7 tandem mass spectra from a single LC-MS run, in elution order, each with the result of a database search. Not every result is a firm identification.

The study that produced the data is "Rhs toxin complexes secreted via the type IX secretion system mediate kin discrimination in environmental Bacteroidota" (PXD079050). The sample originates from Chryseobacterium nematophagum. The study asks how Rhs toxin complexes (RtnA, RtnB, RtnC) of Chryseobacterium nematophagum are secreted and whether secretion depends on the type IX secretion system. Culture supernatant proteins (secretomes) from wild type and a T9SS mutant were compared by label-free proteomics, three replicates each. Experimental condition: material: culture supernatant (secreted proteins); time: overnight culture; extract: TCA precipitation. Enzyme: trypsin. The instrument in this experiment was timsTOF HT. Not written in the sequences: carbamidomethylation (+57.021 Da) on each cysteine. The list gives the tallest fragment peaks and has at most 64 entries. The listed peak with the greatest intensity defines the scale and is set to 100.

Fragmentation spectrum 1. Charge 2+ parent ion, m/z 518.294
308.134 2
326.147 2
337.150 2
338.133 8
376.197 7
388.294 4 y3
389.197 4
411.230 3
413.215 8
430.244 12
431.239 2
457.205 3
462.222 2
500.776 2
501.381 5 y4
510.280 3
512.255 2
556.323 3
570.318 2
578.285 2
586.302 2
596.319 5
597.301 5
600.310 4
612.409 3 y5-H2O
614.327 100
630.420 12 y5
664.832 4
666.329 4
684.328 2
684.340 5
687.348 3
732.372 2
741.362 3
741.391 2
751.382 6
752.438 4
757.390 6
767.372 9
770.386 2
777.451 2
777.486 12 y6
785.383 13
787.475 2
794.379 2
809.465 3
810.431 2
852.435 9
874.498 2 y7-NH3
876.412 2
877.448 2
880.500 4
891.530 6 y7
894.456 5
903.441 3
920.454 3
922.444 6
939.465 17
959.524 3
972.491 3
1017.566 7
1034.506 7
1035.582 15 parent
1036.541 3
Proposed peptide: SGNFELLKK
Chance of being right: 0.90
Elemental formula: C47H78N12O14 | Matched intensity: 15% | Neutral mass: 1034.573 Da
Another precursor seems to contribute: QPEFLSTHPSPGTR (3+), giving y4 430.24, y6 614.33, y7 751.38, y8 852.44, y9 939.47

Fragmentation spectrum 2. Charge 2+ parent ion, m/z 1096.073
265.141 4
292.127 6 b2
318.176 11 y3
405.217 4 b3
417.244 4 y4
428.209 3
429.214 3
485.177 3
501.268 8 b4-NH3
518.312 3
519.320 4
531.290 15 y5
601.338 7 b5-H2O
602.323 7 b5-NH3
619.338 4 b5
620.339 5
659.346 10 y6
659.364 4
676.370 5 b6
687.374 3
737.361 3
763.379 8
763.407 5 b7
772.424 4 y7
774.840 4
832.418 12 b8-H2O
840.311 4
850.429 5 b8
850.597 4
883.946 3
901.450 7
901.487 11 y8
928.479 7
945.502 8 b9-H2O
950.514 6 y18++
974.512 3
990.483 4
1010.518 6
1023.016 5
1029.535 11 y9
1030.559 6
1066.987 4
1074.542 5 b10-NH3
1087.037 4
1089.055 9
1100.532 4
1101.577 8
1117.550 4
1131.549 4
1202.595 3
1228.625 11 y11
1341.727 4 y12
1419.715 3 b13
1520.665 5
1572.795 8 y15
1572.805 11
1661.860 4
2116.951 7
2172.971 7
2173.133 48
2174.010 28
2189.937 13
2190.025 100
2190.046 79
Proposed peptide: QYLITGSSIQAQELQNVGNK
Chance of being right: 0.99
Elemental formula: C94H155N27O33 | Matched intensity: 29% | Neutral mass: 2190.131 Da

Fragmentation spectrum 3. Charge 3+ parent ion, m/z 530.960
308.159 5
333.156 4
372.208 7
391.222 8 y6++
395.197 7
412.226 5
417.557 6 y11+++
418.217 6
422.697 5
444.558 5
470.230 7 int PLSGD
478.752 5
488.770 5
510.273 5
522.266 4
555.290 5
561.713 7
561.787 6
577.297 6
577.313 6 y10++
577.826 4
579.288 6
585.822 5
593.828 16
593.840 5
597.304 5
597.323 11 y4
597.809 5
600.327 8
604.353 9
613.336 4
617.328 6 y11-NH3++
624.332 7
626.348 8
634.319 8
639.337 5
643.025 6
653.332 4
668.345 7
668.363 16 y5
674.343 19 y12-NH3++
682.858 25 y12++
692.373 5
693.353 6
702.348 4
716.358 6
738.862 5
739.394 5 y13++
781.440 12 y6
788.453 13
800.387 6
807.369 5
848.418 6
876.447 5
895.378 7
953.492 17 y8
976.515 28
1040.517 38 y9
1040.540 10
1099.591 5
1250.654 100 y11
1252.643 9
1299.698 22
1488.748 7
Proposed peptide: LLNPLSGDLAFM[Oxidation]RK
Chance of being right: 0.99
Elemental formula: C71H119N19O20S | Matched intensity: 44% | Neutral mass: 1589.858 Da

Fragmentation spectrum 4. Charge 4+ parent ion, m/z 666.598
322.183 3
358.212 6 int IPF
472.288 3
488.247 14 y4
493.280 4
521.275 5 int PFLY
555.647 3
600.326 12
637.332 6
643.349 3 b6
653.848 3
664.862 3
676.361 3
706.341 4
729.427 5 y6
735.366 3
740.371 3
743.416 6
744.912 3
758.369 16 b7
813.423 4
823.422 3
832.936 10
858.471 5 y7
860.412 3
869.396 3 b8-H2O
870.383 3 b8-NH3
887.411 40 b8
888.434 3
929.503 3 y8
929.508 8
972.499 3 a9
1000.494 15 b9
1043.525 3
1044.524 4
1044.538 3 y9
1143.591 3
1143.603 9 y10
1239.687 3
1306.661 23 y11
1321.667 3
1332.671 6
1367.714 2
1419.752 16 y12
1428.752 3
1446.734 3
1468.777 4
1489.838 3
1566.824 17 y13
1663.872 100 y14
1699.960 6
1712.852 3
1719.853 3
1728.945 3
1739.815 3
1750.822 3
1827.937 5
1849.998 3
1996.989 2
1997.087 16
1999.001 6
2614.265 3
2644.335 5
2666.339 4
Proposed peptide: KLASENDEIPFLYVDAEKLPESR
Chance of being right: 0.99
Elemental formula: C119H187N29O40 | Matched intensity: 60% | Neutral mass: 2662.363 Da

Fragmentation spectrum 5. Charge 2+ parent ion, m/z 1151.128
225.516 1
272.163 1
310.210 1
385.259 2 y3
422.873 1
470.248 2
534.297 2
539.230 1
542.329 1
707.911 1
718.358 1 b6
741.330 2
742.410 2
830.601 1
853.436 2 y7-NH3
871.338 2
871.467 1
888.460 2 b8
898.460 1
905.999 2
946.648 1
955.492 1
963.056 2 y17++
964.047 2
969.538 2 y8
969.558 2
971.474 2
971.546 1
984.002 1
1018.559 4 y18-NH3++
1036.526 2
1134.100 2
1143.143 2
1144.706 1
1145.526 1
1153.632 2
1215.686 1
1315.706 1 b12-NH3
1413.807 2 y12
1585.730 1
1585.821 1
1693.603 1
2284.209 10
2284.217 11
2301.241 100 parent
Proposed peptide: TFQLNNGLTVMIVENNKLPR
Chance of being right: 0.60
Neutral mass: 2300.241 Da

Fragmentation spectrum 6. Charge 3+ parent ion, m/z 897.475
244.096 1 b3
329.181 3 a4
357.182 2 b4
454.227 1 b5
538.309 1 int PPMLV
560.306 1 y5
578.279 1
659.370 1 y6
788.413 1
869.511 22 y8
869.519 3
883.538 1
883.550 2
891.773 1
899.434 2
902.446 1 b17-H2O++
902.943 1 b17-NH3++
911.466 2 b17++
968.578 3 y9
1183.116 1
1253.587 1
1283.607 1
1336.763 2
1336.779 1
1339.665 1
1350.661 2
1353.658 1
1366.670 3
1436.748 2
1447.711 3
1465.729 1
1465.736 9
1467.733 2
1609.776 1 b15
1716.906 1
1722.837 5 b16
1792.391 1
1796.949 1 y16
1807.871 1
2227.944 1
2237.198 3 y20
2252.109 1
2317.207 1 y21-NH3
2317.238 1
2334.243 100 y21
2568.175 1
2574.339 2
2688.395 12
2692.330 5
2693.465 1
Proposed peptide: DAGIPPMLVKDENDNLVPLVDLQGK
Chance of being right: 0.90
Elemental formula: C118H196N30O39S | Matched intensity: 69% | Neutral mass: 2689.403 Da

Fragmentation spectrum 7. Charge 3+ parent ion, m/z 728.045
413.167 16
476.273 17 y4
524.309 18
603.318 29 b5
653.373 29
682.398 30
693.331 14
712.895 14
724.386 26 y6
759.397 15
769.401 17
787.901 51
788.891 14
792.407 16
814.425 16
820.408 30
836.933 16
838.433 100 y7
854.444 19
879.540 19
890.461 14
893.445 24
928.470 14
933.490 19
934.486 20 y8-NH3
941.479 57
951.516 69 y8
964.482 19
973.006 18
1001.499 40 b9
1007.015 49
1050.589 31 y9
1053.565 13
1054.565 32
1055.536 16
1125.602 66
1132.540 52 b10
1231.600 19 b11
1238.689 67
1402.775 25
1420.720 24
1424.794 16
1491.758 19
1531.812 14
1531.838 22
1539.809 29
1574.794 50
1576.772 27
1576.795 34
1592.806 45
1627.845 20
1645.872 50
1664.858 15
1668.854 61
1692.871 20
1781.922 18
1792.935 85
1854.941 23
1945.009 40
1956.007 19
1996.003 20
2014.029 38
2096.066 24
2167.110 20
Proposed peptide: DKVIM[Oxidation]PTEAMVLNTFESIK
Chance of being right: 0.90
Elemental formula: C96H160N22O31S2 | Matched intensity: 21% | Neutral mass: 2181.113 Da